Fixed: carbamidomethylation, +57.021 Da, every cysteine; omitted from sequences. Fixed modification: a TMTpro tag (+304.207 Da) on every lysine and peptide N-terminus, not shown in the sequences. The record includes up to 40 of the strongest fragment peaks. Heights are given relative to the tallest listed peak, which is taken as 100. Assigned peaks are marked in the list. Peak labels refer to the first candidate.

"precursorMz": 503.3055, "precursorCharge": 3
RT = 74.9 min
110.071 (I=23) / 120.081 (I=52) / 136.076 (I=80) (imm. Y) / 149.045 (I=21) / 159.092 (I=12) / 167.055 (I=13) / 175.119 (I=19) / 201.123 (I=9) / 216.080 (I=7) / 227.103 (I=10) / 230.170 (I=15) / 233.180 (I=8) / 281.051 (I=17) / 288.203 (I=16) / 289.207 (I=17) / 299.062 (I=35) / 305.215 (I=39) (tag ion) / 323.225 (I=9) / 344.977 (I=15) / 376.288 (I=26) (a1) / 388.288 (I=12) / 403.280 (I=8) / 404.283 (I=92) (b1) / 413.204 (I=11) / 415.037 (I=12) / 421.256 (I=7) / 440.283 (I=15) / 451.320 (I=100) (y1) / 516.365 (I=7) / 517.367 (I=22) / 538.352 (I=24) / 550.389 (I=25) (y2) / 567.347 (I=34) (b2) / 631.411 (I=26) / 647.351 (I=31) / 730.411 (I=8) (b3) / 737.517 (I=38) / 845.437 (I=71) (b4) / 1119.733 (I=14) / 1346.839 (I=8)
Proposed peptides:
1. VYYDLVK, near certain
PTMs: only the fixed ones | Molecular formula: C60[13C]14H116N10[15N]4O18 | Monoisotopic mass: 1506.8943 Da | Precursor error: +0.2 ppm | Matched intensity: 47% | Bond coverage: 6 of 6 | Protein: 2-oxoglutarate dehydrogenase-like, mitochondrial (Ogdhl, D3ZQD3) | Residues: 894-900 | Residues whose order the peaks leave open: none

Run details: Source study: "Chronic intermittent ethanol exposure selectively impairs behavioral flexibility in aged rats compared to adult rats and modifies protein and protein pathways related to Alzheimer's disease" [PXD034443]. The sample originates from Rattus norvegicus. Experimental condition: material: hippocampus; time: young adult (8 weeks old at start); tmt mix: ethanol gavage and water gavage rats; fraction: 10. The enzyme used for digestion was trypsin. The data come from Q Exactive HF.